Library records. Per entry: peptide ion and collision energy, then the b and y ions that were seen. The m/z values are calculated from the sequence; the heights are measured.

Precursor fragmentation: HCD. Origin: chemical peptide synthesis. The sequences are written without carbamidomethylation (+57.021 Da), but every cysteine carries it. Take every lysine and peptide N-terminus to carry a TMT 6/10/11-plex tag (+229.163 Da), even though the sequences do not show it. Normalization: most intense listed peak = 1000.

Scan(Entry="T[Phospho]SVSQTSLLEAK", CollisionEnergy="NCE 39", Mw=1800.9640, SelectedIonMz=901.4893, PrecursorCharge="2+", peak_list={376.276: (1000, "y1"), 411.184: (220, "b1"), 447.313: (740, "y2"), 498.216: (30, "b2"), 576.355: (490, "y3"), 597.285: (90, "b3"), 689.440: (390, "y4"), 802.524: (130, "y5"), 812.375: (40, "b5"), 889.556: (210, "y6"), 990.603: (200, "y7"), 1118.662: (80, "y8"), 1205.694: (150, "y9"), 1391.794: (100, "y11")})

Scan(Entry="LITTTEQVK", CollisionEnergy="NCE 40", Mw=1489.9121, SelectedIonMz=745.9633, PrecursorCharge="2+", peak_list={343.254: (1000, "b1"), 376.276: (560, "y1"), 456.338: (410, "b2"), 475.344: (250, "y2"), 557.386: (210, "b3"), 603.403: (180, "y3"), 658.434: (110, "b4"), 732.445: (100, "y4"), 759.481: (130, "b5"), 833.493: (100, "y5"), 888.524: (130, "b6"), 934.541: (70, "y6"), 1016.583: (120, "b7"), 1035.588: (110, "y7"), 1115.651: (30, "b8"), 1148.672: (60, "y8")})

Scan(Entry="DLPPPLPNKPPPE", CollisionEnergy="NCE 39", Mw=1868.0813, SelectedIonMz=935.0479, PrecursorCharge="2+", peak_list={245.113: (200, "y2"), 342.166: (400, "y3"), 345.197: (1000, "b1"), 439.219: (330, "y4"), 458.281: (480, "b2"), 504.290: (10, "y7²⁺"), 555.334: (270, "b3"), 652.387: (40, "b4"), 657.885: (120, "y10²⁺"), 706.411: (30, "y11²⁺"), 715.942: (120, "b9²⁺"), 764.469: (20, "b10²⁺"), 796.477: (40, "y5"), 862.524: (70, "b6"), 1007.572: (110, "y7"), 1073.619: (20, "b8"), 1217.709: (20, "y9"), 1314.762: (50, "y10"), 1411.815: (30, "y11")})

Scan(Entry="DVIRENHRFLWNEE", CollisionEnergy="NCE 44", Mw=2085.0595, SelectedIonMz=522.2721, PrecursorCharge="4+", peak_list={148.060: (1000, "y1"), 345.197: (937, "b1"), 357.229: (189, "b4²⁺"), 417.237: (989, "b8³⁺"), 421.750: (95, "b5²⁺"), 444.266: (642, "b2"), 466.260: (379, "b9³⁺"), 478.772: (347, "b6²⁺"), 503.954: (274, "b10³⁺"), 547.301: (537, "b7²⁺"), 565.981: (147, "b11³⁺"), 603.995: (368, "b12³⁺"), 625.352: (105, "b8²⁺"), 698.886: (63, "b9²⁺"), 755.428: (105, "b10²⁺"), 956.536: (53, "b6"), 1093.595: (53, "b7")})

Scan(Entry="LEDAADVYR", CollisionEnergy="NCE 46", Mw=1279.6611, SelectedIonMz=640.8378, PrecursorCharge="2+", peak_list={175.119: (1000, "y1"), 338.182: (170, "y2"), 343.254: (230, "b1"), 437.251: (700, "y3"), 472.297: (200, "b2"), 552.278: (50, "y4"), 587.324: (830, "b3"), 623.315: (40, "y5"), 658.361: (380, "b4"), 694.352: (320, "y6"), 729.398: (170, "b5"), 809.379: (60, "y7"), 844.425: (630, "b6"), 938.421: (30, "y8")})

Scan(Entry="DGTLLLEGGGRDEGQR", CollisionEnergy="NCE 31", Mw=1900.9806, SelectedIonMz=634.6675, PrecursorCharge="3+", peak_list={175.119: (380, "y1"), 303.178: (20, "y2"), 345.197: (110, "b1"), 360.199: (290, "y3"), 380.688: (10, "y6²⁺"), 409.199: (10, "y7²⁺"), 437.710: (20, "y8²⁺"), 466.221: (1000, "y9²⁺"), 489.242: (580, "y4"), 503.266: (100, "b3"), 530.742: (20, "y10²⁺"), 587.284: (40, "y11²⁺"), 604.269: (70, "y5"), 616.350: (480, "b4"), 643.826: (40, "y12²⁺"), 649.867: (80, "b11²⁺"), 700.368: (40, "y13²⁺"), 707.380: (960, "b12²⁺"), 729.434: (590, "b5"), 750.892: (30, "y14²⁺"), 771.902: (330, "b13²⁺"), 779.403: (300, "y15²⁺"), 800.412: (70, "b14²⁺"), 842.518: (210, "b6"), 864.442: (460, "b15²⁺"), 971.561: (390, "b7")})

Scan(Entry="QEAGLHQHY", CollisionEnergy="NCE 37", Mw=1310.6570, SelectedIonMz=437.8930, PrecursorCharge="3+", peak_list={182.081: (250, "y1"), 292.632: (120, "y4²⁺"), 319.140: (300, "y2"), 358.229: (640, "b1"), 433.240: (80, "b6²⁺"), 487.271: (930, "b2"), 497.269: (90, "b7²⁺"), 558.308: (350, "b3"), 584.258: (70, "y4"), 615.330: (1000, "b4"), 728.414: (670, "b5"), 754.363: (60, "y6"), 865.473: (130, "b6"), 993.531: (50, "b7")})

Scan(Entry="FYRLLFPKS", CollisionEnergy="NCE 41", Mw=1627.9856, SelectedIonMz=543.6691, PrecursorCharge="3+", peak_list={280.684: (80, "y3²⁺"), 348.705: (270, "b3²⁺"), 377.239: (190, "b1"), 405.247: (100, "b4²⁺"), 461.789: (60, "b5²⁺"), 463.308: (200, "y2"), 535.323: (90, "b6²⁺"), 540.302: (150, "b2"), 560.361: (1000, "y3"), 583.850: (30, "b7²⁺"), 626.884: (50, "y8²⁺"), 696.403: (40, "b3"), 707.429: (350, "y4"), 809.487: (40, "b4"), 820.513: (90, "y5"), 922.571: (80, "b5"), 933.597: (70, "y6"), 1069.640: (80, "b6")})

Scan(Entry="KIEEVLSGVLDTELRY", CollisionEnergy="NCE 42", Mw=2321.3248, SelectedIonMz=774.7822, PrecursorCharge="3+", peak_list={294.218: (130, "b1²⁺"), 338.182: (50, "y2"), 350.760: (50, "b2²⁺"), 415.281: (370, "b3²⁺"), 451.266: (220, "y3"), 479.802: (1000, "b4²⁺"), 529.337: (370, "b5²⁺"), 585.879: (170, "b6²⁺"), 587.428: (70, "b1"), 629.395: (100, "b7²⁺"), 657.905: (210, "b8²⁺"), 681.357: (320, "y5"), 707.440: (80, "b9²⁺"), 796.384: (60, "y6"), 821.495: (40, "b11²⁺"), 829.555: (60, "b3"), 909.468: (100, "y7"), 958.597: (140, "b4"), 1057.666: (50, "b5"), 1065.557: (40, "y9"), 1152.589: (90, "y10"), 1265.674: (50, "y11")})

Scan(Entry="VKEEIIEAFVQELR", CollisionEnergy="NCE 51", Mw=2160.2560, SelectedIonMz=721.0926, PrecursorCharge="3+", peak_list={175.119: (640, "y1"), 288.203: (490, "y2"), 329.239: (220, "b1"), 343.752: (80, "b2²⁺"), 408.273: (290, "b3²⁺"), 417.246: (40, "y3"), 472.794: (1000, "b4²⁺"), 529.337: (440, "b5²⁺"), 545.304: (90, "y4"), 585.879: (250, "b6²⁺"), 644.373: (70, "y5"), 650.400: (370, "b7²⁺"), 685.918: (100, "b8²⁺"), 759.453: (110, "b9²⁺"), 791.441: (60, "y6"), 815.539: (60, "b3"), 862.478: (150, "y7"), 944.582: (170, "b4"), 991.521: (70, "y8"), 1057.666: (70, "b5"), 1104.605: (40, "y9"), 1170.750: (20, "b6"), 1217.689: (20, "y10"), 1299.792: (30, "b7"), 1346.731: (20, "y11")})

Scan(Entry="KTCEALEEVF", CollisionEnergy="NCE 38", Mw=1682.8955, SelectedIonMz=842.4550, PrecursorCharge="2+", peak_list={166.086: (110, "y1"), 265.155: (60, "y2"), 524.797: (1000, "b5²⁺"), 581.339: (560, "b6²⁺"), 587.428: (90, "b1"), 645.860: (710, "b7²⁺"), 710.381: (350, "b8²⁺"), 759.916: (20, "b9²⁺"), 848.506: (10, "b3"), 977.549: (80, "b4"), 1048.586: (80, "b5"), 1161.670: (40, "b6"), 1290.713: (30, "b7"), 1419.755: (10, "b8")})